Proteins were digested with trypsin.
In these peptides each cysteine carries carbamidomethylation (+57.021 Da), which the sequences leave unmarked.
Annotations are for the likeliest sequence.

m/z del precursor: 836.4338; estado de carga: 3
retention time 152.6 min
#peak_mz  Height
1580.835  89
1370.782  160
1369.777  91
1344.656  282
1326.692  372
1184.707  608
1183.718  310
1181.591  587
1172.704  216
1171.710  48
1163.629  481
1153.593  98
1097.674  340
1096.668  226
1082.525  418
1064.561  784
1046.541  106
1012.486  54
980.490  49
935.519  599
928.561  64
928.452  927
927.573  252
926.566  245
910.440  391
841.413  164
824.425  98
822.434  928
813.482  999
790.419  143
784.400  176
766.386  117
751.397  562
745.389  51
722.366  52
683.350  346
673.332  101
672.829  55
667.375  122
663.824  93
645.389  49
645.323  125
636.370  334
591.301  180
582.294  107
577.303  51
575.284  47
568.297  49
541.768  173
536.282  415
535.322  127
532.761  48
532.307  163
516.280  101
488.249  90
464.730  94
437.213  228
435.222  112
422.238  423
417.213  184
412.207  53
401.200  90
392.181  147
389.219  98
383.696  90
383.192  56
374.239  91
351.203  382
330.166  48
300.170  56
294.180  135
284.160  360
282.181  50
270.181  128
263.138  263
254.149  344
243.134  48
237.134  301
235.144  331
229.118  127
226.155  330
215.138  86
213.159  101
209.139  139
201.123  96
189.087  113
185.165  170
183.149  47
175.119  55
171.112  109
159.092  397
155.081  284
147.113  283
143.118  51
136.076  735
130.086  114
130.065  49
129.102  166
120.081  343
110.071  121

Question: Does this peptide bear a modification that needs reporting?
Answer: No modification to report.

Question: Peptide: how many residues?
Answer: It contains 24 residues.

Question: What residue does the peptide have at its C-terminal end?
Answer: Lysine, written K.

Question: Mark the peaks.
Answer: [(822.434, "y8"), (928.452, "b9"), (1064.561, "y10"), (136.076, "imm. Y"), (935.519, "y9"), (1181.591, "b12"), (751.397, "y7"), (1163.629, "y11"), (422.238, "y4"), (1082.525, "b11"), (536.282, "b5"), (910.440, "b9-H2O"), (351.203, "y3"), (1326.692, "y12"), (683.350, "b6"), (254.149, "int(PGV)"), (120.081, "imm. F"), (636.370, "y6"), (235.144, "int(VY-CO)"), (237.134, "b2"), (155.081, "int(PG)"), (147.113, "y1"), (1344.656, "b13"), (263.138, "int(VY)"), (437.213, "b4"), (417.213, "int(PGVY)"), (591.301, "b12++"), (784.400, "b7"), (541.768, "b11++"), (129.102, "y1-H2O"), (841.413, "b8"), (392.181, "int(YVE)"), (790.419, "y15++"), (209.139, "a2"), (294.180, "y2"), (229.118, "int(EV)"), (535.322, "y5"), (645.323, "int(PGVYVE)"), (110.071, "imm. H"), (766.386, "b7-H2O"), (130.086, "y1-NH3"), (171.112, "int(VA)"), (582.294, "b12-H2O++"), (1046.541, "y10-H2O"), (516.280, "int(PGVYV)"), (1153.593, "a12"), (389.219, "int(LAGF)"), (201.123, "int(EV-CO)"), (464.730, "b9++"), (663.824, "b13-H2O++"), (383.696, "b7-H2O++"), (401.200, "int(LADT)"), (215.138, "int(TL)"), (672.829, "b13++"), (412.207, "b8-H2O++"), (722.366, "b14++"), (143.118, "int(VA-CO)"), (330.166, "int(DTL)"), (243.134, "int(EL)"), (532.761, "b11-H2O++")]

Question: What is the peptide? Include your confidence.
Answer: HVAEVFTGSPGVYVELADTLAGFK
ID confidence: 99%
Alternative assignments: -

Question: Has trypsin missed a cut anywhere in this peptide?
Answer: No missed sites.

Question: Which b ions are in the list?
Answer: b2, b4, b5, b6, b7, b8, b9, b11, b12, b13 and b14.

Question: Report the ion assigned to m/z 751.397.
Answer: The peak at m/z 751.397 is the ion y7, which here means the last 7 residues (DTLAGFK), charge 1+.